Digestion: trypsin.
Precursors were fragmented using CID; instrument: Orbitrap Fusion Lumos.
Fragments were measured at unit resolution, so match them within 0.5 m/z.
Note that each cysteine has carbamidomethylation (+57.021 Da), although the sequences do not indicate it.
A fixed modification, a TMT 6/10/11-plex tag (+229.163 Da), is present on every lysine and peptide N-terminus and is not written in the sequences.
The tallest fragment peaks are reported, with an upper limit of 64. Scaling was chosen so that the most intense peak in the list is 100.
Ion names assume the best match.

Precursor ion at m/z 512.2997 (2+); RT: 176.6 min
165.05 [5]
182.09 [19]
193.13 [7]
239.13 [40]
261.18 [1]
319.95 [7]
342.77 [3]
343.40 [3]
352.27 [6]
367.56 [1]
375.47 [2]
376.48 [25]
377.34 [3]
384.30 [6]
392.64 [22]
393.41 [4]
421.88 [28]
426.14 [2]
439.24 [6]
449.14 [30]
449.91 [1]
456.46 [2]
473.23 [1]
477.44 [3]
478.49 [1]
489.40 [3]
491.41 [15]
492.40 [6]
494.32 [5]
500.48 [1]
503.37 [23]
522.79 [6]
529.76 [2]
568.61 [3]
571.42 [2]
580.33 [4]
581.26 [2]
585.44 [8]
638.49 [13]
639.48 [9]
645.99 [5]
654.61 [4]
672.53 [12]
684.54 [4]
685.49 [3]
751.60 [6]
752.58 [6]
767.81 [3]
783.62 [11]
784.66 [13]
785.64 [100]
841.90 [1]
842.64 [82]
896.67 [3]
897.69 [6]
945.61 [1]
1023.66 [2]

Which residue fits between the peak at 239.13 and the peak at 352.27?
The spacing comes out at 113.14. That corresponds to leucine or isoleucine (L/I), residue mass 113.08.

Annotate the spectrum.
182.09 y1; 239.13 y2; 352.27 y3; 439.24 y4; 343.40 b1; 456.46 b2; 585.44 b3; 672.53 b4; 785.64 b5; 842.64 b6; 654.61 b4-18; 503.37 parent-18^2

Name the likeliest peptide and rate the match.
LLESLGY
Conf.: confident
Runners-up: none found

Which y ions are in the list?
y1, y2, y3 and y4.